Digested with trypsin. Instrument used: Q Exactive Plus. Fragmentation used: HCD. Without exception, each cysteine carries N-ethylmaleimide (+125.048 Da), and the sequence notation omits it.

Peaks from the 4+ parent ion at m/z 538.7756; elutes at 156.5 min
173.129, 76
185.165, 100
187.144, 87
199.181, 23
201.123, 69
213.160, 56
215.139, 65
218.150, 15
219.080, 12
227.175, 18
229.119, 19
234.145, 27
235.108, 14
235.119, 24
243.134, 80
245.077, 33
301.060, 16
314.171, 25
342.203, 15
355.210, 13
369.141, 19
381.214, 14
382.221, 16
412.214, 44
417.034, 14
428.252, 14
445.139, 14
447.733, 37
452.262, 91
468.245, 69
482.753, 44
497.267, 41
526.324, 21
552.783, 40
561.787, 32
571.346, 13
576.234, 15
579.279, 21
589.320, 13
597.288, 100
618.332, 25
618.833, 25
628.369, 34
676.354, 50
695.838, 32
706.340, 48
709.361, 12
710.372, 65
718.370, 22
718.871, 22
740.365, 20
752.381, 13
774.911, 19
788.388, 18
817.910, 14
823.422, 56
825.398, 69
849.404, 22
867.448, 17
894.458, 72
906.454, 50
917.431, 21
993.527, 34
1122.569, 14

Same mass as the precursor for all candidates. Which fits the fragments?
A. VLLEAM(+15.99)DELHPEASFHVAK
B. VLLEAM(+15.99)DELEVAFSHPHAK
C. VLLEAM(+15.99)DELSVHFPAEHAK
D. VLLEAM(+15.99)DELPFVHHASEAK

Option: B; peptide: VLLEAM(+15.99)DELEVAFSHPHAK.

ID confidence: 99%
Peaks accounted for:
185.165  a2+
452.262  y4+
243.134  int LE
894.458  y8+
201.123  y2-NH3+
215.139  int LE-CO
823.422  y7+
213.160  b2+
676.354  y6+
412.214  y7++
497.267  y9++
552.783  y10-H2O++
447.733  y8++
993.527  y9+
245.077  int DE
561.787  y10++
618.332  y11++
618.833  y11++ iso1
314.171  int LEA
235.119  int HP
199.181  int LL-CO
849.404  y15++
526.324  b5+
917.431  b8+
740.365  y13++
229.119  int EV
227.175  int LL
788.388  b7+
342.203  int LEV
218.150  y2+
235.108  int FS
1122.569  y10+
589.320  y5+
355.210  y3+
219.080  int AM(+15.99)